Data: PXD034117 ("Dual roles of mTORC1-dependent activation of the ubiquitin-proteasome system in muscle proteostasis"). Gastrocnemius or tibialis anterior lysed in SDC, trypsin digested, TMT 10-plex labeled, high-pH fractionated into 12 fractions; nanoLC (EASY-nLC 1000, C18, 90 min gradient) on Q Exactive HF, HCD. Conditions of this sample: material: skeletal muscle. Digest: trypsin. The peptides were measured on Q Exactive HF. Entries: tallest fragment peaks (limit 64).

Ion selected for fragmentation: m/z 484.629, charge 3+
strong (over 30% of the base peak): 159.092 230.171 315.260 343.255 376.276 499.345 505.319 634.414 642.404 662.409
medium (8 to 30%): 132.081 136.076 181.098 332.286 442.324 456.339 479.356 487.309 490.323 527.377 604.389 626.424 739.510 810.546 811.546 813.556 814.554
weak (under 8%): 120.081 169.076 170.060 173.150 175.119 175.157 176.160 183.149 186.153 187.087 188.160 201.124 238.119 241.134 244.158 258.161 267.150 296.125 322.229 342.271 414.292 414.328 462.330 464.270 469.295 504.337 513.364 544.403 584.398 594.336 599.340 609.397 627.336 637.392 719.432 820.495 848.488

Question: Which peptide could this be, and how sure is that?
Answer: (tmt)-IVGYWVEK(tmt)
P(correct): 99%

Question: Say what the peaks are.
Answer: Imm-Y (136.076); Imm-W (159.092); cleaved tag (230.171); y2-H2O(2+) (244.158); a1 (315.260); b1 (343.255); y1 (376.276); a2 (414.328); b2 (442.324); y2-H2O (487.309); b3 (499.345); y2 (505.319); y3 (604.389); a4 (634.414); b4 (662.409); a5 (820.495); b5 (848.488)

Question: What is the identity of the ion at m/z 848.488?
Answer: The ion at m/z 848.488 is b5, corresponding to the first 5 residues (IVGYW), charge 1+.

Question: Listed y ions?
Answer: y1, y2 and y3.